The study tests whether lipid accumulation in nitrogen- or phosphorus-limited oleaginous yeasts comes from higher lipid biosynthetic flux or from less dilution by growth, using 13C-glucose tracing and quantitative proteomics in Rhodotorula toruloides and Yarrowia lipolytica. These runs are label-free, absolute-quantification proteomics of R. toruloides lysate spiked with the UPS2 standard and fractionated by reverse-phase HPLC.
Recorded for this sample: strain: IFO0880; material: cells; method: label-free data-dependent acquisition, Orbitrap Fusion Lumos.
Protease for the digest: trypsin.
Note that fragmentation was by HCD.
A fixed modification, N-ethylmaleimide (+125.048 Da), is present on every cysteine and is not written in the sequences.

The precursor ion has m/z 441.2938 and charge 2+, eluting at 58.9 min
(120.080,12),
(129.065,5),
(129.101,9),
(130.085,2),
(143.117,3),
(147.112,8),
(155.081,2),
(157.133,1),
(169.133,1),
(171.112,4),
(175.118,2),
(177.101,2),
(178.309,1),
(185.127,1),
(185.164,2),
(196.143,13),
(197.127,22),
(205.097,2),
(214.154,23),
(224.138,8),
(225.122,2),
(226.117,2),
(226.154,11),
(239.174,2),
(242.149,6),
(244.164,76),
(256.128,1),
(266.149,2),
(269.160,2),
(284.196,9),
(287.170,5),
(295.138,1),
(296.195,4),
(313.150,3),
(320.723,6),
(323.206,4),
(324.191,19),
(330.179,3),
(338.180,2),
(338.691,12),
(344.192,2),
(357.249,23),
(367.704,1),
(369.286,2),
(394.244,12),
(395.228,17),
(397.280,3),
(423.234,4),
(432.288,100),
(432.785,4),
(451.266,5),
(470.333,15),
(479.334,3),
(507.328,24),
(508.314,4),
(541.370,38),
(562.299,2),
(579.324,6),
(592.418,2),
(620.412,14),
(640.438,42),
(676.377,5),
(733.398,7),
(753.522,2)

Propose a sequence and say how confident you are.
QIVALLPK (firm)

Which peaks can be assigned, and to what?
432.288 precursor-H2O++, 244.164 y2, 640.438 y6, 541.370 y5, 507.328 b5-H2O, 357.249 y3, 214.154 a2, 324.191 b3-NH3, 395.228 b4-NH3, 470.333 y4, 620.412 b6-H2O, 394.244 b4-H2O, 226.154 y2-H2O, 284.196 int(IVA), 129.101 y1-H2O, 224.138 b2-H2O, 147.112 y1, 320.723 y6++, 242.149 b2, 508.314 b5-NH3, 171.112 int(VA), 323.206 b3-H2O, 432.785 precursor-NH3++, 397.280 int(IVAL), 143.117 int(VA-CO), 753.522 y7, 130.085 y1-NH3, 225.122 b2-NH3, 185.127 int(AL), 157.133 int(AL-CO)

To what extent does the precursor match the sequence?
The error is -1.7 ppm, given a calculated m/z of 441.2946.

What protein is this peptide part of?
ATP-dependent RNA helicase (RHTO0S_02e02652g, A0A061AME2, Rhodotorula toruloides), residues 299 to 306 (shared; other genes: 3).

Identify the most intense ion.
m/z 432.288 is due to precursor-H2O++, that is, the whole peptide after loss of water.